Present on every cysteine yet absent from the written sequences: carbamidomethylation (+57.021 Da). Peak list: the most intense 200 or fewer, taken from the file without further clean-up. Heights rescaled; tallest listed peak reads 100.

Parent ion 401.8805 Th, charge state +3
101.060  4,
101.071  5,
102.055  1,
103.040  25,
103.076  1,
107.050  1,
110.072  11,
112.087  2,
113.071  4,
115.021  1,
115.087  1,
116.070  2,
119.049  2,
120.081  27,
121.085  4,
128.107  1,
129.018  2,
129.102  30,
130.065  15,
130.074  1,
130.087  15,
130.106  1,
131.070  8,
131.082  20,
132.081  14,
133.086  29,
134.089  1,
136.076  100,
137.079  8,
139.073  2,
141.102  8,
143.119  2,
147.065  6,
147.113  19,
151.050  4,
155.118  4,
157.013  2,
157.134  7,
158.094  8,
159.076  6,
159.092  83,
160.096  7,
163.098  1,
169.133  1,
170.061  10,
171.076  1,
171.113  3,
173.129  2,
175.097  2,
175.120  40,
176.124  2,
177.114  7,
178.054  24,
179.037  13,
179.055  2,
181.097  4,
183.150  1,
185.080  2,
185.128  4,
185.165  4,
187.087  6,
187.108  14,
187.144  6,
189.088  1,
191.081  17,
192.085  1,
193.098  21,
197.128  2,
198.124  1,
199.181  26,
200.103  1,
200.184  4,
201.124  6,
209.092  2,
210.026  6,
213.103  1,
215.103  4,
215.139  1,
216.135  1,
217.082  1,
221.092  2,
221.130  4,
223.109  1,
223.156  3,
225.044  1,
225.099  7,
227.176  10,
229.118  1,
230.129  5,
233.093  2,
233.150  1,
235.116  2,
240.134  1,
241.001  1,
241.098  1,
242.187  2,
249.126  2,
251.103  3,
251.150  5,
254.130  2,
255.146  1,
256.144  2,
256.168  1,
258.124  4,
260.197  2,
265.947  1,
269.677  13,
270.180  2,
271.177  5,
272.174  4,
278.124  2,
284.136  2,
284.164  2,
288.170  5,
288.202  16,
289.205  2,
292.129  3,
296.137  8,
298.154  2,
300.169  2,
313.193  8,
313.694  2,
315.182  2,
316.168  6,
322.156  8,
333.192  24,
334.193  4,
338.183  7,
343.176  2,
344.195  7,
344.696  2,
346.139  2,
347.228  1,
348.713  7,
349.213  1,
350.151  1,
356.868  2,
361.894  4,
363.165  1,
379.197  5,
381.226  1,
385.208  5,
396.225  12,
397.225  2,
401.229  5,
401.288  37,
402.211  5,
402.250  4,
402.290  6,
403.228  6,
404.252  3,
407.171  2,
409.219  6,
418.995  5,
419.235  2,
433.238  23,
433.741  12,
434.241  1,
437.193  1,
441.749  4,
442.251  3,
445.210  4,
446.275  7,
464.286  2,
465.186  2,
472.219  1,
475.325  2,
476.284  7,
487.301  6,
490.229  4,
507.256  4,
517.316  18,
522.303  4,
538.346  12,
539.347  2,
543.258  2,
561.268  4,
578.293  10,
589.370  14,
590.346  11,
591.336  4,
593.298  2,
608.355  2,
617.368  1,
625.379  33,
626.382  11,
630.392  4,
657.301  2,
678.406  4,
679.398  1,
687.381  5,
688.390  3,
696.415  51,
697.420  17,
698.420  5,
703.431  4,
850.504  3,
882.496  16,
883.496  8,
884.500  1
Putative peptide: TGYWASHLLR
Certainty: 99%
Alternatives: -
PTMs: none | Elemental formula: C56H82N16O14 | Monoisotopic mass: 1202.6196 Da | Mass error: +0.0 ppm | Share of listed intensity explained: 47% | Cleavages seen: 7 of 9 | From protein: UDP-glucose:glycoprotein glucosyltransferase 2 (UGGT2, Q9NYU1) | Location: 1375-1384 | Neutral mass: 1202.620 Da
What each peak is: 175.120 = y1+; 288.202 = y2+; 538.346 = y4+; 269.677 = y4++; 625.379 = y5+; 313.193 = y5++; 696.415 = y6+; 348.713 = y6++; 882.496 = y7+; 441.749 = y7++; 159.076 = b2+; 158.094 = y1-NH3+; 271.177 = y2-NH3+; 608.355 = y5-NH3+; 678.406 = y6-H2O+; 433.238 = y7-NH3++; 131.082 = a2+; 193.098 = int. GY-CO; 199.181 = int. LL-CO; 221.092 = int. GY; 223.156 = int. HL-CO; 225.099 = int. SH; 227.176 = int. LL; 230.129 = int. WA-CO; 251.150 = int. HL; 258.124 = int. WA; 278.124 = int. ASH-H2O; 296.137 = int. ASH; 322.156 = int. YW-CO; 338.183 = int. SHL; 350.151 = int. YW; 407.171 = int. GYW; 409.219 = int. ASHL; 110.072 = Imm-H; 112.087 = Imm-R-NH3; 136.076 = Imm-Y; 159.092 = Imm-W; 137.079 = Imm-Y isotope; 160.096 = Imm-W isotope; 176.124 = y1+ isotope; 200.184 = int. LL-CO isotope; 270.180 = y4++ isotope; 289.205 = y2+ isotope; 313.694 = y5++ isotope; 349.213 = y6++ isotope; 433.741 = y7-NH3++ isotope; 434.241 = y7-NH3++ 2nd isotope; 442.251 = y7++ isotope; 539.347 = y4+ isotope; 626.382 = y5+ isotope; 697.420 = y6+ isotope; 698.420 = y6+ 2nd isotope; 883.496 = y7+ isotope; 884.500 = y7+ 2nd isotope

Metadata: This one is from Homo sapiens. Proteins were proteolysed with trypsin. Fragmentation was done with HCD.